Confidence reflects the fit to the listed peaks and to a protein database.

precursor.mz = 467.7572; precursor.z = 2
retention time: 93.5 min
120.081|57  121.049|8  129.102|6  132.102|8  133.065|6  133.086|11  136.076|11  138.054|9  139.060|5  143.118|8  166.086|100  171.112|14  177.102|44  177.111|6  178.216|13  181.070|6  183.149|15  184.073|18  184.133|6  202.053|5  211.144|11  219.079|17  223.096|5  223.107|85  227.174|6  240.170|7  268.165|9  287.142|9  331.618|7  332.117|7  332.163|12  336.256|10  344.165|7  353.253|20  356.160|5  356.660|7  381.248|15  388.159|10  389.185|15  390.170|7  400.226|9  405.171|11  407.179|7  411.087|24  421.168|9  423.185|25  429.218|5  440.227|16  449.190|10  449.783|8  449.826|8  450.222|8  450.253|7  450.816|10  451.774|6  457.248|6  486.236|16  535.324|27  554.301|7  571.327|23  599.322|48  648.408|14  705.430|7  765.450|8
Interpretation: AM(+15.99)IGPIIGF
Estimated confidence: 99%
Modifications: oxidation on M2; Explained intensity: 47%; Bonds covered: 7 of 8; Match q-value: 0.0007; Protein match: Solute carrier organic anion transporter family member 1B1 (SLCO1B1, Q9Y6L6); Protein positions: 216-224; Neutral mass: 933.500 Da; Residues the ladder does not order: A1-M2
Fragment annotation: 166.086 y1 | 223.107 y2 | 219.079 b2 | 332.163 b3 | 389.185 b4 | 486.236 b5 | 599.322 b6 | 268.165 b3-CH4SO | 535.324 b6-CH4SO | 648.408 b7-CH4SO | 705.430 b8-CH4SO | 571.327 a6 | 381.248 IGPI internal | 120.081 immonium F

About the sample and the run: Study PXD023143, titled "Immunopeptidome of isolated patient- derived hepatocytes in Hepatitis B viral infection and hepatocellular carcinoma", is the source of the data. This sample is of Homo sapiens origin. Sample details: extract: HLA-I bound peptides (immunoprecipitation). Digestion enzyme: none used. Instrument and fragmentation method: Orbitrap Fusion Lumos, HCD.